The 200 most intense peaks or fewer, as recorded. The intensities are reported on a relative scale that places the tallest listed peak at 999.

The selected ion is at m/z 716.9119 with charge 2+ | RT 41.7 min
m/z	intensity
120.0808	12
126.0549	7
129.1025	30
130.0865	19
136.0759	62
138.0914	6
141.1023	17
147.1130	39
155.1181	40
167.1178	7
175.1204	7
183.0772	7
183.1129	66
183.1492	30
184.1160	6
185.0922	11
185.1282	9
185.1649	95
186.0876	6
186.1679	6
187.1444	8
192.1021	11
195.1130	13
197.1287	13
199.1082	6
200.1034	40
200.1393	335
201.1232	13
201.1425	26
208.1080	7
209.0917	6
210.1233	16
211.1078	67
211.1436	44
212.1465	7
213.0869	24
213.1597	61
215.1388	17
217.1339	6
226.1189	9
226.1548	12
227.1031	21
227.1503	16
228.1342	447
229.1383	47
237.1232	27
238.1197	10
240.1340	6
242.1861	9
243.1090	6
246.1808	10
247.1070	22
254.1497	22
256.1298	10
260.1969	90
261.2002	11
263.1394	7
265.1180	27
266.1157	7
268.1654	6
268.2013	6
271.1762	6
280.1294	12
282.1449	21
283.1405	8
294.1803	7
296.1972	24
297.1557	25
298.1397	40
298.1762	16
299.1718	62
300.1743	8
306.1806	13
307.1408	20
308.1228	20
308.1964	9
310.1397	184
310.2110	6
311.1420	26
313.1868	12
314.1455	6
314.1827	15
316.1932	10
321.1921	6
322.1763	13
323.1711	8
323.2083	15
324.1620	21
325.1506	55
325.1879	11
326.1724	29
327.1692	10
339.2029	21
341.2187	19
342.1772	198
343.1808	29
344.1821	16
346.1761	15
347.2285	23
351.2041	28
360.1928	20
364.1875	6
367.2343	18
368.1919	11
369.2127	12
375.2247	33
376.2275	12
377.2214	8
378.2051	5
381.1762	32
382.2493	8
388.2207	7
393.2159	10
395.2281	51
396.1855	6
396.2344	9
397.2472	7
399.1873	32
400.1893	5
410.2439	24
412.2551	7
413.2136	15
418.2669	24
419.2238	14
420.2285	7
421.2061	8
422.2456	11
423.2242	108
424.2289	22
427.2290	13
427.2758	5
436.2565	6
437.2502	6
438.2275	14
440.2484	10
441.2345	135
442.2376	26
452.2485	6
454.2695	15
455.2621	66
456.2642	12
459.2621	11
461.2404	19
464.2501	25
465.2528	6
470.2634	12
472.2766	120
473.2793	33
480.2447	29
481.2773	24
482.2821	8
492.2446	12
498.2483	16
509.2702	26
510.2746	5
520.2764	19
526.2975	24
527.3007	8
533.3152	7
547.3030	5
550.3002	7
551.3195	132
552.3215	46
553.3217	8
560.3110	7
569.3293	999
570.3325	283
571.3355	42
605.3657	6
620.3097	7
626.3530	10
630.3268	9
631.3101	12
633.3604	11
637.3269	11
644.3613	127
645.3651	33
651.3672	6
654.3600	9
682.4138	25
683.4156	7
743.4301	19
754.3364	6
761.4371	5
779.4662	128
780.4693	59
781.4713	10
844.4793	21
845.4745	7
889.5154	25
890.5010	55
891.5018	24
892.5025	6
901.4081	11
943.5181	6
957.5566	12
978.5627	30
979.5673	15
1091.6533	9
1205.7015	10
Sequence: NLNLAQPLPPDLK
Est. probability: 0.99
Other possibilities: none
Calculated mass: 1431.8086 Da | Precursor mass error: +0.5 ppm | Matched intensity: 68% | Backbone bonds with an ion: 11 of 12 | Observed mass: 1431.809 Da
Identified fragments:
  129.1025 y1-H2O
  130.0865 y1-NH3
  147.1130 y1
  167.1178 int PP-CO
  183.1492 int PL-CO
  185.0922 int PD-CO
  185.1282 int LA
  195.1130 int PP
  200.1034 int AQ
  200.1393 a2
  201.1425 a2 iso1
  210.1233 b2-H2O
  211.1078 b2-NH3
  211.1436 int PL
  212.1465 int PL iso1
  213.0869 int PD
  226.1189 int QP
  228.1342 b2
  229.1383 b2 iso1
  242.1861 y2-H2O
  260.1969 y2
  261.2002 y2 iso1
  297.1557 int AQP
  299.1718 int NLA
  300.1743 int NLA iso1
  308.1964 int PLP
  310.1397 int PPD
  311.1420 int PPD iso1
  313.1868 int LAQ
  314.1827 a3
  325.1506 b3-NH3
  326.1724 int PDL
  339.2029 int QPL
  341.2187 int LNL
  342.1772 b3
  343.1808 b3 iso1
  375.2247 y3
  376.2275 y3 iso1
  412.2551 int LNLA
  423.2242 int LPPD
  424.2289 int LPPD iso1
  427.2290 int NLAQ
  436.2565 int QPLP
  437.2502 b4-H2O
  454.2695 y8^2+
  455.2621 b4
  456.2642 b4 iso1
  472.2766 y4
  473.2793 y4 iso1
  509.2702 b5-NH3
  510.2746 b5-NH3 iso1
  520.2764 int PLPPD
  526.2975 b5
  527.3007 b5 iso1
  551.3195 y5-H2O
  552.3215 y5-H2O iso1
  553.3217 y5-H2O iso2
  569.3293 y5
  570.3325 y5 iso1
  571.3355 y5 iso2
  633.3604 int PLPPDL
  637.3269 b6-NH3
  654.3600 b6
  682.4138 y6
  683.4156 y6 iso1
  779.4662 y7
  780.4693 y7 iso1
  781.4713 y7 iso2
  889.5154 y8-H2O
  890.5010 y8-NH3
  891.5018 y8-NH3 iso1
  892.5025 y8-NH3 iso2
  978.5627 y9
  979.5673 y9 iso1
  1091.6533 y10
Probable second peptide in the scan: LVYTLTVPEATVK, 2+, precursor 717.42. Ions: b2 213.1597, y2 246.1808, y3 347.2285, y4 418.2669, y6 644.3613, y7 743.4301, y8 844.4793, y9 957.5566

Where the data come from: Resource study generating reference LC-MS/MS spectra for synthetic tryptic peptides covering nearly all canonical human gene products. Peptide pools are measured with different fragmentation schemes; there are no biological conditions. The sample: run type: standard. The fragments were produced by HCD. Origin: chemical peptide synthesis.